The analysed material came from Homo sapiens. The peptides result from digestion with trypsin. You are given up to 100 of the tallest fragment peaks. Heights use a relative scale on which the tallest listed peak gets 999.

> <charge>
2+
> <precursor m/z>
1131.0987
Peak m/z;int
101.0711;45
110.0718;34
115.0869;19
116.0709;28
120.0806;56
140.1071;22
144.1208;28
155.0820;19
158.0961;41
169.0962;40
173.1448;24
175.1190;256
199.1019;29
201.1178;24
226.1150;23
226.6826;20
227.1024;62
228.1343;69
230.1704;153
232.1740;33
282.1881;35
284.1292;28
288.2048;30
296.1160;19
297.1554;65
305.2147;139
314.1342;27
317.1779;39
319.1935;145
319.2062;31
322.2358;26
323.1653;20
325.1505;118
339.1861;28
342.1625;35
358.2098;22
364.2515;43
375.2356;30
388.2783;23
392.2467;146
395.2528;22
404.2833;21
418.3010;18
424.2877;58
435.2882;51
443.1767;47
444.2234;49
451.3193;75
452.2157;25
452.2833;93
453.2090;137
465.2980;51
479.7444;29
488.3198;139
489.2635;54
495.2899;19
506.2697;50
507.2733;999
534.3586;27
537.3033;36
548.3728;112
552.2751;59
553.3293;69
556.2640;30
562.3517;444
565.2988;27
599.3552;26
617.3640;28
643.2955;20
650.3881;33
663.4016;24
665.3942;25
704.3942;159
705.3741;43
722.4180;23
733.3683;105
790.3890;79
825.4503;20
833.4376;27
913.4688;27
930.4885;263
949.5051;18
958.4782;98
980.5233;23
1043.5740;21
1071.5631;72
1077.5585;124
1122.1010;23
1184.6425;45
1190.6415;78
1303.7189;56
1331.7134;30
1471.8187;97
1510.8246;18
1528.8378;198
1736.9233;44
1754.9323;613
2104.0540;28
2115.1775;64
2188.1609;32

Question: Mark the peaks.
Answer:
175.12  y1
288.20  y2
375.24  y3
488.32  y4
617.36  y5
704.39  y6
833.44  y7
930.49  y8
1077.56  y9
1190.64  y10
1303.72  y11
1471.82  y13
1528.84  y14
1754.93  y16
392.25  b1
507.27  b2
733.37  b4
790.39  b5
958.48  b7
1071.56  b8
1184.64  b9
1331.71  b10
358.21  y3-NH3
599.36  y5-H2O
913.47  y8-NH3
1510.82  y14-H2O
1736.92  y16-H2O
489.26  b2-H2O
364.25  a1
705.37  a4
1043.57  a8
1122.10  parent-H2O++
155.08  internal-GP
169.10  internal-PA
227.10  internal-PE
314.13  internal-PES
443.18  internal-PESE
452.22  internal-PEGPA
556.26  internal-PESEL
565.30  internal-PEGPAL
643.30  internal-PESELS
120.08  immonium F
305.21  whole tag

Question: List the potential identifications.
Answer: [TMTpro]-SDPEGPALLFPESELSIR (confidence 0.99)

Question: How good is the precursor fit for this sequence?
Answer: Theory gives m/z 1131.1029; the error is then -3.7 ppm.